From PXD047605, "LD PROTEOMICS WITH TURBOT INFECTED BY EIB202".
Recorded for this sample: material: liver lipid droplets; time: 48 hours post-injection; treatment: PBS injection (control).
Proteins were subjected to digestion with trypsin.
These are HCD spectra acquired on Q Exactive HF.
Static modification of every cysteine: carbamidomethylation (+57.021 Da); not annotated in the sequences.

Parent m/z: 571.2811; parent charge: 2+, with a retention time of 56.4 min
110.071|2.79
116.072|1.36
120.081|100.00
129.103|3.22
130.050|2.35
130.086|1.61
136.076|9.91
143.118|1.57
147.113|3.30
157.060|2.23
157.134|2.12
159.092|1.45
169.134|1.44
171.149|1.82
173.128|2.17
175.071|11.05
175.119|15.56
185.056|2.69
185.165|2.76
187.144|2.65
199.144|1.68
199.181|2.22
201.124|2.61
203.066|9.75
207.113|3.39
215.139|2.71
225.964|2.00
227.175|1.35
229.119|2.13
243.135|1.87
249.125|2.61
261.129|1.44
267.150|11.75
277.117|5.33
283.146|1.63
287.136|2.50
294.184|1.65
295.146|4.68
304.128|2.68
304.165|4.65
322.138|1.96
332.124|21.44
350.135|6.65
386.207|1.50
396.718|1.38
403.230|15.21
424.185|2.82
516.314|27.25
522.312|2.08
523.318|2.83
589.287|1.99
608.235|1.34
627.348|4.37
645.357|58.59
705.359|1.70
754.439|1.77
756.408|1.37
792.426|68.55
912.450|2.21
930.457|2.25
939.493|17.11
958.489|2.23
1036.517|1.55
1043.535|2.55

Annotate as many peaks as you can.
120.081 is imm(F); 175.071 is a_2; 175.119 is y_1; 185.056 is b_2-H2O; 201.124 is int VE-CO; 203.066 is b_2; 215.139 is int EI-CO; 229.119 is int VE; 243.135 is int EI; 249.125 is int FE-CO; 267.150 is int FF-CO; 277.117 is int FE; 287.136 is y_2-NH3; 295.146 is int FF; 304.165 is y_2; 322.138 is a_3; 332.124 is b_3-H2O; 350.135 is b_3; 386.207 is y_3-NH3; 396.718 is y_6++; 403.230 is y_3; 424.185 is int FFE; 516.314 is y_4; 608.235 is b_5-H2O; 627.348 is y_5-H2O; 645.357 is y_5; 792.426 is y_6; 939.493 is y_7

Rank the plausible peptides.
DSFFEIVER
Assignment confidence: 99%

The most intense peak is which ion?
Peak m/z 120.081 -> imm(F): the immonium ion of phenylalanine.

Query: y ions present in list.
y1, y2, y3, y4, y5, y6 and y7.

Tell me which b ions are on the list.
b2 and b3.

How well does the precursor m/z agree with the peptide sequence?
The error is +2.2 ppm relative to the theoretical m/z of 571.2798.